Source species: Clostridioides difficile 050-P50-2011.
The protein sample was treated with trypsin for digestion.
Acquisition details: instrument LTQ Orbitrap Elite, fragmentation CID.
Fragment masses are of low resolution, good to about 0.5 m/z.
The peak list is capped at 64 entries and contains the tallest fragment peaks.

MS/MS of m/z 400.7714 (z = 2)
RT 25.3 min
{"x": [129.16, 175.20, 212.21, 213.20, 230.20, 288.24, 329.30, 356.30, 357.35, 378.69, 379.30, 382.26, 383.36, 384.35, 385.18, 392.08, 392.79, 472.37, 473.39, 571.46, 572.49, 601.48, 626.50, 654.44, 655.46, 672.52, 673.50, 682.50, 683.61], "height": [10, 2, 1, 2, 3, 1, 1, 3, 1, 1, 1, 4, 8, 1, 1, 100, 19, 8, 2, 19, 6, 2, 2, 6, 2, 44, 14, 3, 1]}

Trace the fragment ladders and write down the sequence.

A neutral mass of 799.528 Da follows from the precursor at m/z 400.7714 with charge 2+.

y series (read from the C-terminus; start 19.018, water plus a proton):
y1 175.20: +156.18 = R
y2 288.24: +113.04 = L/I
y4 472.37: +184.13 = a gap that may be A + L/I, or P + S (this step gives no order)
y5 571.46: +99.09 = V
y6 672.52: +101.06 = T
Intact peptide (MH+) less the final y ion: 128.02 = K/Q

From a start of one proton (1.007), the b ions read from the N-terminal end:
b2 230.20: +229.19 = a gap that may be D + N, or K/Q + T (this step gives no order)
b 626.50: +396.30 = unidentified residues
Last b -> MH+ - H2O (whole peptide): 156.02 = R

So far the sequence reads (K/Q)TV[184.13]LR, with masses in place of the unread parts. L is written for L/I.

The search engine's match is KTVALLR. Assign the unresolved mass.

184.13 = AL (calculated 184.121)
The whole peptide comes to 799.528 Da, against 799.528 measured.

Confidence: confident, 99%
Ions assigned: 392.08 prec-H2O^2+ | 672.52 y6 | 571.46 y5 | 673.50 y6 13C | 383.36 y3-H2O or b4-NH3 | 472.37 y4 | 572.49 y5 13C | 654.44 y6-H2O | 382.26 b4-H2O | 230.20 b2 | 175.20 y1 | 473.39 y4 13C | 626.50 b6 | 288.24 y2